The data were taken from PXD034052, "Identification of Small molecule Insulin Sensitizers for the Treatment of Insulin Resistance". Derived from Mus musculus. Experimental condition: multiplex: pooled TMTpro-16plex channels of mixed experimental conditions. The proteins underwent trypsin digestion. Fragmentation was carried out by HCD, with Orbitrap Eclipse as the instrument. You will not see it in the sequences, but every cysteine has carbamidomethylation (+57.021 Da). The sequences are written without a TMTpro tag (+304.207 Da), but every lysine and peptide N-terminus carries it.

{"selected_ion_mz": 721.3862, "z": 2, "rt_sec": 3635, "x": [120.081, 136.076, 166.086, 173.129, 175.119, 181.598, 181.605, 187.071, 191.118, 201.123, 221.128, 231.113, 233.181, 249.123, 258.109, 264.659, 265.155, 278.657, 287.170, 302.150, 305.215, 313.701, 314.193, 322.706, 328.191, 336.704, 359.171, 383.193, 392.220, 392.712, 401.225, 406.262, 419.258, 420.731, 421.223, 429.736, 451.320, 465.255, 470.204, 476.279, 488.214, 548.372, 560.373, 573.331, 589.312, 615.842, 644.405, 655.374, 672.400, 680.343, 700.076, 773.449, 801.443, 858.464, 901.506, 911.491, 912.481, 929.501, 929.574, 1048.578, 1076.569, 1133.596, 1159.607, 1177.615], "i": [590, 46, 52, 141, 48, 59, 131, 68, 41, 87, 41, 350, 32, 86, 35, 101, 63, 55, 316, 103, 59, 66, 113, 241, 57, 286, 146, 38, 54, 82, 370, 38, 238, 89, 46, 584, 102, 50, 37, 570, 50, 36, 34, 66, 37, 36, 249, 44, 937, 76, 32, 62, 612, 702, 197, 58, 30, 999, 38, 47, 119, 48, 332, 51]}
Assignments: y1 (166.086), y2 (265.155), b1 (419.258), b2 (476.279), b3 (573.331), b4 (672.400), b5 (801.443), b6 (858.464), b7 (929.501), b8 (1076.569), b9 (1177.615), b4-NH3 (655.374), b7-H2O (911.491), b7-NH3 (912.481), b9-H2O (1159.607), a4 (644.405), a5 (773.449), a7 (901.506), a8 (1048.578), internal-TV-CO (173.129), internal-EG (187.071), internal-TV (201.123), internal-FT-CO (221.128), internal-FT-H2O (231.113), internal-FT (249.123), internal-EGA (258.109), internal-GPVE (383.193), imm F (120.081), tag ion (305.215)
Best candidate: NGPVEGAFTVF (0.99)
Mods: only the fixed ones; Precursor error: +0.3 ppm; Matched intensity: 65%; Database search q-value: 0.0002; Residues the ladder does not order: none